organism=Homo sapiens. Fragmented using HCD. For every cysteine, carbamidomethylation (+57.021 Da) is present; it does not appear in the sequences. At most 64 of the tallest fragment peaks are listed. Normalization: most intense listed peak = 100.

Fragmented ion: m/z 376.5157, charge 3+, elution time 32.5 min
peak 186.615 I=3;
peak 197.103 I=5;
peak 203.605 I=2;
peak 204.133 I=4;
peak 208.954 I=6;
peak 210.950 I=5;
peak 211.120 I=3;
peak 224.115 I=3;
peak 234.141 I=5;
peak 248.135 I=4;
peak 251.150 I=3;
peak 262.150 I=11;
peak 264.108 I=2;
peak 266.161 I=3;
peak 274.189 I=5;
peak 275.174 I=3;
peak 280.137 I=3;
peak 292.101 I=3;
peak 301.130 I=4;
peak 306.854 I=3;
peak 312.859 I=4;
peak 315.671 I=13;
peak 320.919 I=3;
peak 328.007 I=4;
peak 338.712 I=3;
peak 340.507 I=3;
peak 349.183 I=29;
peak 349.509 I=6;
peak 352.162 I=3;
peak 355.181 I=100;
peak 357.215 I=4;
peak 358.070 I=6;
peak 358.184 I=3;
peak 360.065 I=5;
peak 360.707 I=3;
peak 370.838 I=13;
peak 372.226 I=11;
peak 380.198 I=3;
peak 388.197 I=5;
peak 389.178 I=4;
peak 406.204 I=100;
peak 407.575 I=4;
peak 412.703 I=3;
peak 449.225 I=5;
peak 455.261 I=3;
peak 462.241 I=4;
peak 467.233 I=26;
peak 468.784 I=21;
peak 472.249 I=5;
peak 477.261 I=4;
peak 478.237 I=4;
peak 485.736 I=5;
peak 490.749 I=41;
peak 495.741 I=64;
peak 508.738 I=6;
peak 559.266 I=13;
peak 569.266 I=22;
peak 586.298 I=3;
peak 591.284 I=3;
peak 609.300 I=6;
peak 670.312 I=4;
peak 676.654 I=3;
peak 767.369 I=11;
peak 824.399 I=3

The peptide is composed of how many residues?
Residue count: 10.

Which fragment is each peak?
- 355.181: precursor-CH4SO+++
- 406.204: y4+
- 490.749: y9++
- 349.183: y3+
- 569.266: y5+
- 370.838: precursor-NH3+++
- 559.266: b5+
- 262.150: y2+
- 767.369: y7+
- 388.197: y4-H2O+
- 670.312: y6+
- 389.178: y4-NH3+
- 462.241: y8++
- 280.137: b5++
- 203.605: y4++

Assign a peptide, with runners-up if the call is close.
M(ox)GRPTYGSSR
Certainty: confident, 99%

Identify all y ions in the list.
y2, y3, y4, y5, y6, y7, y8 and y9.